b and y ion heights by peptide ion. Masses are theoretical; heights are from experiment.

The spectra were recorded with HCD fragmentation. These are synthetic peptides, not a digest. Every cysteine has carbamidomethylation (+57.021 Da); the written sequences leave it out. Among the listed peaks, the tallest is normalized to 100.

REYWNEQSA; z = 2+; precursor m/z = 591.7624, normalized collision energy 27
177.087	74	y2
286.151	9	b2
305.146	13	y3
318.150	8	b4++
375.172	7	b5++
434.188	3	y4
439.693	41	b6++
449.214	30	b3
503.723	8	b7++
547.239	39	b8++
635.294	49	b4
749.337	79	b5
878.379	88	b6
1006.438	100	b7
1093.470	4	b8

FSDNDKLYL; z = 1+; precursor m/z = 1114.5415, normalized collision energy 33
235.108	9	b2
350.135	7	b3
464.178	11	b4
536.344	14	y4
579.205	53	b5
651.371	4	y5
707.299	30	b6
765.414	3	y6
820.384	100	b7
880.441	3	y7
983.447	34	b8

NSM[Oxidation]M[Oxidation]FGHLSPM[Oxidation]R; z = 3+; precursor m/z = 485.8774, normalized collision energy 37
175.119	42	y1
202.082	14	b2
210.107	13	y3++
349.118	8	b3
378.695	28	y6++
407.205	21	y7++
419.207	74	y3
480.740	28	y8++
506.239	100	y4
554.257	16	y9++
619.323	62	y5
641.257	7	b11++
756.382	14	y6
813.404	16	y7
960.472	8	y8

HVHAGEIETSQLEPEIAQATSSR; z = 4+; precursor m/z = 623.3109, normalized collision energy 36
175.119	20	y1
225.619	4	y4++
237.135	10	b2
262.151	10	y2
316.151	37	b6++
349.183	21	y3
372.693	25	b7++
374.194	7	b3
437.214	60	b8++
445.231	9	b4
450.231	55	y4
487.738	39	b9++
502.252	7	b5
510.251	4	b14+++
521.268	82	y5
530.275	25	y10++
531.254	22	b10++
595.283	43	b11++
631.295	52	b6
649.326	79	y6
651.338	6	y12++
651.826	20	b12++
716.347	30	b13++
720.363	100	y7
744.379	35	b7
829.394	5	b15++
833.448	52	y8
873.421	38	b8
962.490	23	y9
974.469	10	b9
1059.543	93	y10
1188.585	5	y11
1189.560	15	b11
1302.644	6	b12

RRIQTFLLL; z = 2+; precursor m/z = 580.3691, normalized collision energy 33
132.102	8	y1
245.186	28	y2
277.680	6	b4++
313.210	3	b2
328.204	8	b5++
401.738	41	b6++
458.280	100	b7++
514.822	83	b8++
802.468	6	b6
915.552	17	b7
1003.630	3	y8

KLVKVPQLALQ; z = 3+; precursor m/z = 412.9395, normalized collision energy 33
147.076	100	y1
242.186	7	b2
260.160	7	y2
284.713	1	b5++
333.239	2	b6++
341.255	21	b3
397.268	20	b7++
453.810	26	b8++
469.350	4	b4
489.329	35	b9++
545.871	3	b10++
568.418	12	b5
793.529	4	b7
906.614	3	b8
977.651	9	b9

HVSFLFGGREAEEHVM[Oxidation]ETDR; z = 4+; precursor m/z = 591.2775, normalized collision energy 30
175.119	19	y1
237.135	57	b2
290.146	1	y2
324.167	2	b3
334.139	1	y5++
383.674	9	y6++
391.194	5	y3
452.203	7	y7++
471.235	1	b4
501.269	2	b9++
516.724	16	y8++
520.236	9	y4
532.923	28	b14+++
565.946	7	b15+++
584.319	6	b5
593.597	3	y15+++
614.958	5	b16+++
616.764	2	y10++
631.292	6	y16+++
657.972	2	b17+++
665.831	13	b12++
667.272	21	y5
680.314	9	y17+++
709.325	100	y18+++
729.997	7	b19+++
730.352	34	b13++
742.348	30	y19+++
766.340	8	y6
798.881	7	b14++
816.358	6	y14++
889.892	8	y15++
903.399	2	y7
946.434	5	y16++
1019.968	1	y17++
1063.484	2	y18++

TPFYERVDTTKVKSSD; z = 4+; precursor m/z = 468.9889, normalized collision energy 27
134.045	20	y1
199.108	8	b2
221.077	3	y2
268.140	1	y5++
308.109	1	y3
332.187	2	y6++
346.176	1	b3
382.711	3	y7++
412.558	1	y11+++
433.235	15	y8++
436.204	9	y4
455.572	2	y12+++
504.743	7	b8++
509.926	17	y13+++
535.272	15	y5
555.267	3	b9++
558.949	76	y14+++
580.637	2	b15+++
591.300	100	y15+++
618.333	3	y11++
663.367	5	y6
682.854	7	y12++
764.386	18	y13++
837.920	12	y14++
865.463	1	y8

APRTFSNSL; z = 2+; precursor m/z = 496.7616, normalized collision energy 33
132.102	45	y1
169.097	4	b2
219.134	59	y2
287.161	1	b5++
325.198	10	b3
330.677	3	b6++
333.177	2	y3
387.698	8	b7++
426.246	9	b4
431.214	10	b8++
461.243	1	y8++
567.277	1	y5
573.314	30	b5
660.346	45	b6
774.389	100	b7
824.426	6	y7
861.421	28	b8
921.479	6	y8

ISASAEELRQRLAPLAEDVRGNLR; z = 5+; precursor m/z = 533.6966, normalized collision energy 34
175.119	7	y1
201.123	5	b2
288.203	1	y2
308.188	1	y5++
357.722	100	y6++
402.246	1	y3
415.236	3	y7++
459.267	3	y4
508.283	1	b14+++
515.275	1	y9++
527.306	2	y14+++
569.992	1	y15+++
620.344	4	y11++
655.862	1	y12++
712.404	1	y13++
761.920	1	b14++
769.428	1	y20+++
793.091	5	b22+++
798.438	1	y21+++
818.462	1	b15++

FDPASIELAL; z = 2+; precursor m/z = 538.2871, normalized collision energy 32
132.102	100	y1
203.139	75	y2
263.103	23	b2
431.193	15	b4
518.225	20	b5
631.309	21	b6
760.351	80	b7
873.435	22	b8

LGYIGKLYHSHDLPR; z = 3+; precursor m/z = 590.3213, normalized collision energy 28
171.113	11	b2
175.119	5	y1
272.172	5	y2
319.174	7	y5++
334.176	34	b3
362.690	13	y6++
385.256	19	y3
431.220	8	y7++
447.260	3	b4
500.283	10	y4
504.282	1	b5
512.752	6	y8++
523.295	3	b9++
566.811	4	b10++
569.294	16	y9++
632.377	3	b6
633.341	13	y10++
635.341	2	b11++
637.342	10	y5
661.852	100	y11++
692.854	8	b12++
718.394	52	y12++
724.374	16	y6
749.396	3	b13++
799.926	18	y13++
828.436	37	y14++
861.433	8	y7
908.524	2	b8
1024.496	5	y8
1045.583	4	b9
1132.615	2	b10
1137.580	4	y9